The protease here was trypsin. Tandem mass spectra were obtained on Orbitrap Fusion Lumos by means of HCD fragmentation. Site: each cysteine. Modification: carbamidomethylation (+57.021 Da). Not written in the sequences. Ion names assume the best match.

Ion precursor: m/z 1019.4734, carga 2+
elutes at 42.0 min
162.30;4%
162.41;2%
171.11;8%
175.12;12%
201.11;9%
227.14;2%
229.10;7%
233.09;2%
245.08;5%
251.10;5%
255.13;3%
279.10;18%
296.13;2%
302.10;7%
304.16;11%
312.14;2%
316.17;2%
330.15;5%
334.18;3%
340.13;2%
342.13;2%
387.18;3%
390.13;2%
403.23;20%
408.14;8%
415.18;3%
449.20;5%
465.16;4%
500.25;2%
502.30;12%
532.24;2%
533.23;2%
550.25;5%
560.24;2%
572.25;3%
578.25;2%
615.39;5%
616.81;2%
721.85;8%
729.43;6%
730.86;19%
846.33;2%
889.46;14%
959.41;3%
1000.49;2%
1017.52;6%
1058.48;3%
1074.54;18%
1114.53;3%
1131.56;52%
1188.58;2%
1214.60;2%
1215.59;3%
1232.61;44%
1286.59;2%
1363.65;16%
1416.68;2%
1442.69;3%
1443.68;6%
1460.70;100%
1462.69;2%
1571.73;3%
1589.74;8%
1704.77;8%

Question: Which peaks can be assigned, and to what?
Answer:
  175.12 y1 +R
  304.16 y2 +E
  403.23 y3 +V
  502.30 y4 +V
  615.39 y5 +L
  729.43 y6 +N
  889.46 y7 +C
  1017.52 y8 +Q
  1074.54 y9 +G
  1131.56 y10 +G
  1232.61 y11 +T
  616.81 y11++
  1363.65 y12 +M
  1460.70 y13 +P
  730.86 y13++
  1589.74 y14 +E
  1704.77 y15 +D
  171.11 b2 +GI
  334.18 b3 +Y
  449.20 b4 +D
  578.25 b5 +E
  1000.49 y8-NH3
  1114.53 y10-NH3
  1214.60 y11-H2O
  1215.59 y11-NH3
  1442.69 y13-H2O
  1443.68 y13-NH3
  721.85 y13-H2O++
  1571.73 y14-H2O
  316.17 b3-H2O
  560.24 b5-H2O
  550.25 a5
  201.11 int PM-CO
  229.10 int PM
  233.09 int MT
  245.08 int DE
  251.10 int YD-CO
  279.10 int YD
  312.14 int PMT-H2O
  330.15 int PMT
  342.13 int DEP
  390.13 int YDE-H2O
  408.14 int YDE
  572.25 int PMTGGQ

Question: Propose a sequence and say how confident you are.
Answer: GIYDEPMTGGQCNLVVER
Match confidence: very high, 99%

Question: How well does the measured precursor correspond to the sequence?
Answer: Compared with the calculated m/z (1019.4721), the error amounts to +1.3 ppm.

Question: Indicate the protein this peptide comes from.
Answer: Profilin-2 (PRF2, Q42418), residues 104 to 121.

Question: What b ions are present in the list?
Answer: b2, b3, b4 and b5.

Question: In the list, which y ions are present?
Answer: y1, y2, y3, y4, y5, y6, y7, y8, y9, y10, y11, y12, y13, y14 and y15.